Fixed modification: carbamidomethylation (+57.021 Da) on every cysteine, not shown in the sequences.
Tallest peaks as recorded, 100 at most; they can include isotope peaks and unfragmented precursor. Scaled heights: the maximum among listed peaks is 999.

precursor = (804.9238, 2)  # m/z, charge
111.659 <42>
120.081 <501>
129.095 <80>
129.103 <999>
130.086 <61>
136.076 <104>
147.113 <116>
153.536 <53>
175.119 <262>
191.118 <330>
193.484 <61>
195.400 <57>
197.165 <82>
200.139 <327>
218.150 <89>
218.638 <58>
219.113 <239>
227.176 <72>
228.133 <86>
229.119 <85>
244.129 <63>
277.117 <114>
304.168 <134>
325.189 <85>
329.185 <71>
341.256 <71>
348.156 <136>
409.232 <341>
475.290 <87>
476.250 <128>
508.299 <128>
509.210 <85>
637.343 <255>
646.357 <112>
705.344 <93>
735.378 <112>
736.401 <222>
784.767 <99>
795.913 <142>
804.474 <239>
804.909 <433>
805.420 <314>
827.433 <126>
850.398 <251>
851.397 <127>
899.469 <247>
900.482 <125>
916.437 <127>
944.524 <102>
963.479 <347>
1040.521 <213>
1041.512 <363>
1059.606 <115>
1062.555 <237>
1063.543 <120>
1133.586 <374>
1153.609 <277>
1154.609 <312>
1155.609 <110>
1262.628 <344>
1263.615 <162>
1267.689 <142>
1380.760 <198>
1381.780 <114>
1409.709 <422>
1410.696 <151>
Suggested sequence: AKFEAVLDEMKEAK [near certain]
Mods: none
Molecular formula: C71H117N17O23S
Calculated mass: 1607.8229 Da
Cleavages seen: 10 of 13
Source protein: Pyruvate, phosphate dikinase (ppdK, B0MAG9)
Position in protein: 151-164
Organism: Anaerostipes caccae
Measured neutral mass: 1607.833 Da
Order taken from the database: A1-K2, F3-E4, E9-M10
Peak identities:
y1-H2O 129.103
imm(F) 120.081
y12 1409.709
y10 1133.586
y8 963.479
b11 1262.628
b2 200.139
y7 850.398
y9 1062.555
precursor-H2O^2 795.913
int(FEA) 348.156
b4 476.250
y7 M+1 851.397
y1 147.113
y6 735.378
b6 646.357
y12^2 705.344
y2 218.150
y4 475.290
y3-H2O 329.185
y1-NH3 130.086

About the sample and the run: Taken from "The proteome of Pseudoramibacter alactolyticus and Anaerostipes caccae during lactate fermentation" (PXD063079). Species listed for the study: Anaerostipes caccae and Pseudoramibacter alactolyticus. Sample conditions: material: cells; time: mid-exponential phase. The proteins underwent trypsin digestion. Note that the data were acquired on Q Exactive with HCD fragmentation.